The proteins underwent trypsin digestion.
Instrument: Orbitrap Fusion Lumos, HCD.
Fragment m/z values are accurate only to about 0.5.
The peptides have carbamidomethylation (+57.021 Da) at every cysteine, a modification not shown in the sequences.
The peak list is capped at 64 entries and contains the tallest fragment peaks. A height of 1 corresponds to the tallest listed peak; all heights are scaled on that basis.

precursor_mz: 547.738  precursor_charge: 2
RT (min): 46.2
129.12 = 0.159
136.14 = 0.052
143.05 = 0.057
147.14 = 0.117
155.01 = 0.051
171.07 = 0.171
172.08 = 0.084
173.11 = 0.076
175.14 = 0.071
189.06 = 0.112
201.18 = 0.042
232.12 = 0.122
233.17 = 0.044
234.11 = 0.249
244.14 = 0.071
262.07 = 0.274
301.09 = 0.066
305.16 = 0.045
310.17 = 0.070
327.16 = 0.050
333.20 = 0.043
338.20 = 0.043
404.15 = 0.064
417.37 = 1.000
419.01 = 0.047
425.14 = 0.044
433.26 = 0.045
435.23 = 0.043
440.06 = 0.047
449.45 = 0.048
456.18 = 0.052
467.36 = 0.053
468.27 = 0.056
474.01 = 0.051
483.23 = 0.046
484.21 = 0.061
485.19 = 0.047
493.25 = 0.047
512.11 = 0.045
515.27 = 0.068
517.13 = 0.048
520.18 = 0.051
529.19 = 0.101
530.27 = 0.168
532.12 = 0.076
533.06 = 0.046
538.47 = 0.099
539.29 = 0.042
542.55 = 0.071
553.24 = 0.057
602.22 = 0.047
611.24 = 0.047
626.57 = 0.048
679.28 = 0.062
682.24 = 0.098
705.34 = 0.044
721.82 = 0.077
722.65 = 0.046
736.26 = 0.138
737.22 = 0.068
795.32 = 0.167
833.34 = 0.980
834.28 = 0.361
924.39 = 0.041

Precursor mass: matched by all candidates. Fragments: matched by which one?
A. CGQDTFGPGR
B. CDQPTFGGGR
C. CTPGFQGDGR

Option C.

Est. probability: 0.99
Peak annotations: 175.14: y1 | 232.12: y2 | 404.15: y4 | 679.28: y6 | 736.26: y7 | 833.34: y8 | 417.37: y8(2+) | 262.07: b2 | 515.27: y5-NH3 | 244.14: b2-H2O | 234.11: a2 | 538.47: precursor-H2O(2+) | 737.22: y7+i | 834.28: y8+i